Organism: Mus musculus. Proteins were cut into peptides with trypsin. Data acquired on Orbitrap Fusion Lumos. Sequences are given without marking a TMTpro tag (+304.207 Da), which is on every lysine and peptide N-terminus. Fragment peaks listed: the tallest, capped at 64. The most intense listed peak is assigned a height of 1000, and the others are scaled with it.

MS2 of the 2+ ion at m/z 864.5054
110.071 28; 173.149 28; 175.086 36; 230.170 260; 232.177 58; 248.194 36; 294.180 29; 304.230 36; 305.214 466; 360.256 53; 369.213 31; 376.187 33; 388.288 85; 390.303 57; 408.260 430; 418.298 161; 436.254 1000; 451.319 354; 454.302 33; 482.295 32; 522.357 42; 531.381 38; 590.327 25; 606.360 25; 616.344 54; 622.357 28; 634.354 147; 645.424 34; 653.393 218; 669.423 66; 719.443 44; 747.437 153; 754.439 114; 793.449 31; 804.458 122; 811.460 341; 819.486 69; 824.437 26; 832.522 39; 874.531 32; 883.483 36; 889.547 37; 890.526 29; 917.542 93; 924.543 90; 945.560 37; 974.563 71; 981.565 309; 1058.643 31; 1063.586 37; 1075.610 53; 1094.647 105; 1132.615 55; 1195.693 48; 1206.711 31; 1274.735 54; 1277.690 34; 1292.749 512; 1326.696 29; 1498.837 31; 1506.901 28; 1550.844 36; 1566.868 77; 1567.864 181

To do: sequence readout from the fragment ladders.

From precursor m/z 864.5054 and charge 2+, the neutral mass comes to 1726.996 Da.

With water plus a proton (19.018) as the starting point, the y ladder from the C-terminus reads:
y1 451.319: +432.301 = K(+304.21)
y ion 653.393: +202.074 = a gap, perhaps A + M, or C + V, or D + S
y ion 754.439: +101.046 = T
y ion 811.460: +57.021 = G
y ion 924.543: +113.083 = L/I
y ion 981.565: +57.022 = G
y ion 1094.647: +113.082 = L/I
y ion 1195.693: +101.046 = T
y ion 1292.749: +97.056 = P
End of the y ladder to MH+: 435.25 = M with the terminal +304.21

b series, read from the N-terminus, starting from a proton (1.007):
b1 436.254: +435.247 = M with the terminal +304.21
b3 634.354: +198.100 = a gap, perhaps P + T
b4 747.437: +113.083 = L/I
b5 804.458: +57.021 = G
b6 917.542: +113.084 = L/I
b7 974.563: +57.021 = G
b8 1075.610: +101.047 = T
b ion 1277.690: +202.080 = a gap, perhaps A + M, or C + V, or T + T
Subtracting water and the last b ion from MH+: 432.30 = K(+304.21)

These singly charged ions give only part of the sequence: MPTLGLGT[202.080 Da]K. Each L may be isoleucine.

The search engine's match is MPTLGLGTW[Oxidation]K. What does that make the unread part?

202.080 Da is W[Oxidation], whose residues add up to 202.074.
The peptide's calculated mass is 1726.994 Da.

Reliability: good, 90%
Peak assignments: 305.21 tag ion, 369.21 internal PTLG, 408.26 a_1, 436.25 b_1, 451.32 y_1, 482.30 internal PTLGL, 606.36 a_3, 616.34 b_3-H2O, 634.35 b_3, 653.39 y_2, 719.44 a_4, 747.44 b_4, 754.44 y_3, 793.45 y_4-H2O, 804.46 b_5, 811.46 y_4, 889.55 a_6, 917.54 b_6, 924.54 y_5, 974.56 b_7, 981.57 y_6, 1075.61 b_8, 1094.65 y_7, 1195.69 y_8, 1274.74 y_9-H2O, 1277.69 b_9, 1292.75 y_9